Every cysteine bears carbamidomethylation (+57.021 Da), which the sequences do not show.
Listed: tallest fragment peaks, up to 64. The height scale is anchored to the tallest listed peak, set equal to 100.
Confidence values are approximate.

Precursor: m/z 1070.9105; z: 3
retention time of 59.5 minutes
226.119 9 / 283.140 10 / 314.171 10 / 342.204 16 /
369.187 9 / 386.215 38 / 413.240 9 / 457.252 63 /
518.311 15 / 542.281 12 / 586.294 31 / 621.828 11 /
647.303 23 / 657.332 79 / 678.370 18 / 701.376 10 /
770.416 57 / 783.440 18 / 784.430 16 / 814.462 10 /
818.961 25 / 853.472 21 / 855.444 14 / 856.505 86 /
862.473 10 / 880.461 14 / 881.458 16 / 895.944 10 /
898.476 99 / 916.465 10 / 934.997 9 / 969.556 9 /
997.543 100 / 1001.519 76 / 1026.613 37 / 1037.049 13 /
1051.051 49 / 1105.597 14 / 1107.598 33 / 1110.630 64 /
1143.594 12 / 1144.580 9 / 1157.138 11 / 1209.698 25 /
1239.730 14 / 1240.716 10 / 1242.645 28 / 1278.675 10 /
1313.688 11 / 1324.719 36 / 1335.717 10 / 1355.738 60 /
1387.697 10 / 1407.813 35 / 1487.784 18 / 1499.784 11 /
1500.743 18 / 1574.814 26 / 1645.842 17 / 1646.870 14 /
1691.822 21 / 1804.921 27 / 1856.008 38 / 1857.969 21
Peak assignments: y3+ +PNR 386.22, y4+ +A 457.25, y5+ +E 586.29, y6+ +A 657.33, y7+ +L 770.42, y8+ +Q 898.48, y9+ +V 997.54, y10+ +L 1110.63, y11+ +V 1209.70, y12+ +D 1324.72, y13+ +Y 1487.78, y14+ +S 1574.81, y15+ +A 1645.84, y17+ +PL 1856.01, y23++ 1278.68, y27++ 1499.78, b3+ +VLE 342.20, b4+ +A 413.24, b5+ +E 542.28, b8+ +LEA 855.44, b10+ +IH 1105.60, b11+ +H 1242.65, b11++ 621.83, b12+ +L 1355.74, b12++ 678.37, b14++ +PL 783.44, b15++ +A 818.96, b16++ +S 862.47, b18++ +YD 1001.52, b19++ +V 1051.05, b20++ +L 1107.60, b21++ +V 1157.14, y3-NH3+ 369.19, y8-H2O+ 880.46, y8-NH3+ 881.46, b16-H2O++ 853.47, b17-H2O++ 935.00, internal-APN 283.14, internal-LEA 314.17
Peptide call: VLEAELEAIHHLPLASYDVLVQLAEAPNR, 99%
Monoisotopic mass: 3209.7085 Da; Precursor error: +0.4 ppm; Source protein: MarR-family transcriptional regulator (FRAAL6084, Q0RCW6); Residues: 39-67; Residues whose order the peaks leave open: V1-L2, E7-A8, I9-H10, P13-L14, P27-R29
Further peaks fit a co-eluting peptide: TYDGPLIRPLYTADDLPAGGVGLPGLAPFVR, 3+, precursor 1071.24. Ions: y4+ 518.31, b6+ 647.30, y8+ 856.51, y10+ 1026.61, y13+ 1239.73, y15+ 1407.81, b15+ 1691.82, b16+ 1804.92

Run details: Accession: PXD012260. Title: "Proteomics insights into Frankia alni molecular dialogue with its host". Species sampled: Frankia alni ACN14a. Experimental condition: strain: ACN14a. Digest: trypsin. Analysis was carried out on Q Exactive.